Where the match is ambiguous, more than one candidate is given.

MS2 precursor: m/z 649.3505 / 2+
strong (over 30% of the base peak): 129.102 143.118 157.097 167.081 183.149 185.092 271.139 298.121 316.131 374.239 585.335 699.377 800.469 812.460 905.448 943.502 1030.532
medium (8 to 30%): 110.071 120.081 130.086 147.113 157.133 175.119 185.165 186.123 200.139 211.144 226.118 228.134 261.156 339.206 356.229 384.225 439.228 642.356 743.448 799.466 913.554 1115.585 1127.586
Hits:
1. GLPSMLGGPGGLNK (99%)
PTMs: none; Elemental formula: C56H96N16O17S; Share of listed intensity explained: 51%; Backbone bonds with an ion: 10 of 13; Observed mass: 1296.686 Da; Stretches of unproven order: G1-L2, P9-G11
Identified fragments: [(699.38, "y8"), (129.10, "y1-H2O"), (812.46, "y9"), (143.12, "a2"), (298.12, "int PSM-H2O"), (1030.53, "y11"), (316.13, "int PSM"), (585.34, "y6"), (943.50, "y10"), (374.24, "y3"), (642.36, "y7"), (147.11, "y1"), (1127.59, "y12"), (261.16, "y2"), (356.23, "y3-H2O"), (439.23, "int PGGLN"), (228.13, "int LGG"), (130.09, "y1-NH3")]

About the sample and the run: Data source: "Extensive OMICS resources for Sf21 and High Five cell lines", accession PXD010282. The study covers Spodoptera frugiperda and Trichoplusia ni. Conditions of this sample: strain: Sf21; material: cells; extract: tryptic peptides, high pH reversed-phase prefractionated; method: MaxQuant Andromeda peak list, HCD FTMS. Digestion enzyme: trypsin. Processing: isotope clusters collapsed and converted to charge 1; other peaks left as measured.